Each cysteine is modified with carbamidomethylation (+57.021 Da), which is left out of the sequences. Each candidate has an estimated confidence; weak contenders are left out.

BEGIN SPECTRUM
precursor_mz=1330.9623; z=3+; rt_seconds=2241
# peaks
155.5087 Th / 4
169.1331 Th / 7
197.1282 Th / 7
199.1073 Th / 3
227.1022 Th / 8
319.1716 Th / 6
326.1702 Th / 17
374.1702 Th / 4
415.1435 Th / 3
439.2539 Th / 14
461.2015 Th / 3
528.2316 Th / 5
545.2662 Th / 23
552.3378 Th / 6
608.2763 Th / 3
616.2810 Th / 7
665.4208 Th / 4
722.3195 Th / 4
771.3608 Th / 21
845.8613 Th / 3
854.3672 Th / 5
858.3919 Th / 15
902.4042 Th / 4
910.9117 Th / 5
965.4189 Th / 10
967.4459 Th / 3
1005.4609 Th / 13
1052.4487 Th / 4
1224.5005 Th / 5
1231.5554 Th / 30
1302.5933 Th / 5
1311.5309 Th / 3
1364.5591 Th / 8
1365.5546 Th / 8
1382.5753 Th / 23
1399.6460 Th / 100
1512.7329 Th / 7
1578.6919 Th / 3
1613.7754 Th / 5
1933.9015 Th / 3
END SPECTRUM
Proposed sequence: LHDNQNGWSGDSAPVELILSDETLPAPEFSPEPESGR (0.99)
Mods: none
Matched intensity: 97%
Bonds covered: 21 of 36
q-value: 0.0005
Stretches of unproven order: L1-Q5, G7-W8, G10-D11, P14-V15, L19-E22, P27-E28, P31-E32, P33-E34, S35-R37
Peaks accounted for:
internal PV-CO: 169.1331
internal PV: 197.1282
internal PE-CO: 199.1073
internal PE: 227.1022
y3: 319.1716
internal PVE: 326.1702
internal PEF: 374.1702
internal PVEL: 439.2539
internal PEFS: 461.2015
y5: 545.2662
internal PVELI: 552.3378
b5: 608.2763
y11++: 616.2810
internal PVELIL: 665.4208
b6: 722.3195
y7: 771.3608
b16-NH3++: 845.8613
b16++: 854.3672
y8: 858.3919
b17-NH3++: 902.4042
b17++: 910.9117
b8: 965.4189
b18++: 967.4459
y9: 1005.4609
b9: 1052.4487
b11: 1224.5005
y11: 1231.5554
y12: 1302.5933
b12: 1311.5309
b13-H2O: 1364.5591
b13-H2O isotope: 1365.5546
b13: 1382.5753
y13: 1399.6460
y14: 1512.7329
b15: 1578.6919
y15: 1613.7754
b18: 1933.9015

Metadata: The biological source of the sample is Homo sapiens. Serum proteomes were profiled longitudinally in mother-infant dyads with HLA-conferred type 1 diabetes susceptibility, where infants were weaned to extensively hydrolyzed or regular infant formula. Maternal samples were taken in pregnancy, at delivery and postpartum, and infant samples from cord blood onward, to study feeding effects, dyad correlations and perinatal and age-related changes. Conditions of this sample: material: serum; clinical group: HLA-conferred type 1 diabetes risk. Proteins were subjected to digestion with trypsin. Recorded with HCD fragmentation (instrument: Q Exactive HF).